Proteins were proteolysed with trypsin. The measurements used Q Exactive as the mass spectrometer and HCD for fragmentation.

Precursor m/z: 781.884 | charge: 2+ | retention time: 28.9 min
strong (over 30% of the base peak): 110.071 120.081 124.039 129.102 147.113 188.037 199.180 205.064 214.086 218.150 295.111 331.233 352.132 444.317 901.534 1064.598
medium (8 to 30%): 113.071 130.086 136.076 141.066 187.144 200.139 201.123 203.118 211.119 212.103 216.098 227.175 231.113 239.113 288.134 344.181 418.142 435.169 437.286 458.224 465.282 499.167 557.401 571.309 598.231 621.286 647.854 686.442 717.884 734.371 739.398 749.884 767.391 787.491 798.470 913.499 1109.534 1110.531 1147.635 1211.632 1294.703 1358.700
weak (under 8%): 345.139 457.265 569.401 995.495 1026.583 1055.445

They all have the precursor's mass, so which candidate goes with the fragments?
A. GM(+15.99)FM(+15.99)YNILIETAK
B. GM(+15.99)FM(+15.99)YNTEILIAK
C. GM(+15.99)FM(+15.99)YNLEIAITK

B, namely GM(+15.99)FM(+15.99)YNTEILIAK. The counts of b and y ions that match are 10 for A, 14 for B and 9 for C.

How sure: 99%
Assignments: {"y1+": 147.113, "y2+": 218.150, "y3+": 331.233, "y4+": 444.317, "y5+": 557.401, "y6+": 686.442, "y7+": 787.491, "y8+": 901.534, "y9+": 1064.598, "y10+": 1211.632, "y11+": 1358.700, "b2+": 205.064, "b3+": 352.132, "b4+": 499.167, "y1-H2O+": 129.102, "y1-NH3+": 130.086, "y2-H2O+": 200.139, "y2-NH3+": 201.123, "y10-CH4SO+": 1147.635, "y11-CH4SO+": 1294.703, "b2-CH4SO+": 141.066, "b3-CH4SO+": 288.134, "b4-CH4SO+": 435.169, "b5-CH4SO+": 598.231, "b9-CH4SO+": 1055.445, "prec-CH4SO++": 749.884, "int IL-CO": 199.180, "int NT": 216.098, "int IL": 227.175, "int M(+15.99)F": 295.111, "int TEI": 344.181, "int NTE": 345.139, "int TEIL": 457.265, "int NTEI": 458.224, "imm F": 120.081, "imm Y": 136.076}